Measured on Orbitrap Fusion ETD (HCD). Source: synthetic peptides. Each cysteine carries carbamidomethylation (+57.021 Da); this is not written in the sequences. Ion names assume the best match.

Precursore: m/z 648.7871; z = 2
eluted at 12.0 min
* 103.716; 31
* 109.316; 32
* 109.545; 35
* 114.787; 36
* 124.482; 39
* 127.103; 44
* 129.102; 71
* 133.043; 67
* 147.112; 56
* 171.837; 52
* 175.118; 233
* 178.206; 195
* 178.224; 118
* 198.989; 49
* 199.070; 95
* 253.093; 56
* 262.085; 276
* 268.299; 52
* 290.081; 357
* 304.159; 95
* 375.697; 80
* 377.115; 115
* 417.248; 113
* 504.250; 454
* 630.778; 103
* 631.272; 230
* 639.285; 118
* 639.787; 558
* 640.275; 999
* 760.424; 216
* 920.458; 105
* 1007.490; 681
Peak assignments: 133.04 [a1]; 175.12 [y1]; 262.09 [a2]; 290.08 [b2]; 304.16 [y2]; 377.12 [b3]; 417.25 [y3]; 504.25 [y8++]; 639.79 [precursor-H2O++]; 640.28 [precursor-NH3++]; 760.42 [y6]; 920.46 [y7]; 1007.49 [y8]
Best candidate: CESCSQKLER
How sure: very strong
Modified residues: only the fixed ones; Formula: C49H85N17O20S2; Calculated monoisotopic mass: 1295.5598 Da; Explained intensity: 74%; Bond coverage: 6 of 9; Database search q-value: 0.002; Order not shown by the fragments: C1-E2, S5-K7